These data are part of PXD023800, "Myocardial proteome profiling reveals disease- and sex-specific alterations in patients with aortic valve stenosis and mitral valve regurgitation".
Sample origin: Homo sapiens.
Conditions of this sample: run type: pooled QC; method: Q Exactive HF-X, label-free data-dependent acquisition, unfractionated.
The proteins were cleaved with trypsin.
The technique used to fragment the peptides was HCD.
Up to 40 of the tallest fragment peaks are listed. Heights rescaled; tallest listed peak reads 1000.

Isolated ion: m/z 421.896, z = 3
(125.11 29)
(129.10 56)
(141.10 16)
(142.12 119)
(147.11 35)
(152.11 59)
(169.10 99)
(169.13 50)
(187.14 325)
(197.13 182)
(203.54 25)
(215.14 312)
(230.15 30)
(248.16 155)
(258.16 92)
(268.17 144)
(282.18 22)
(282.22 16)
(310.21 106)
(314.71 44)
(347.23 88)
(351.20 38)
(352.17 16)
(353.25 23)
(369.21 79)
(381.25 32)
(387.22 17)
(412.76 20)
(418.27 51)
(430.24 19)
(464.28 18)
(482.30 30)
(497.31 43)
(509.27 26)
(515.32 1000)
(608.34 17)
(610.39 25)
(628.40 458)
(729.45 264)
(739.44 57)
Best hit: GKPFPEVAW(+3.99)TK (confidence 0.40); alternatively something unlisted (confidence 0.60)
Peak labels:
(125.11 29) n/a
(129.10 56) y1-H2O
(141.10 16) n/a
(142.12 119) n/a
(147.11 35) y1
(152.11 59) n/a
(169.10 99) b2-NH3
(169.13 50) n/a
(187.14 325) n/a
(197.13 182) n/a
(203.54 25) n/a
(215.14 312) n/a
(230.15 30) y2-H2O
(248.16 155) y2
(258.16 92) n/a
(268.17 144) n/a
(282.18 22) n/a
(282.22 16) n/a
(310.21 106) n/a
(314.71 44) n/a
(347.23 88) n/a
(351.20 38) n/a
(352.17 16) n/a
(353.25 23) n/a
(369.21 79) n/a
(381.25 32) n/a
(387.22 17) n/a
(412.76 20) n/a
(418.27 51) n/a
(430.24 19) b4
(464.28 18) n/a
(482.30 30) n/a
(497.31 43) n/a
(509.27 26) y4
(515.32 1000) n/a
(608.34 17) y5
(610.39 25) n/a
(628.40 458) n/a
(729.45 264) n/a
(739.44 57) n/a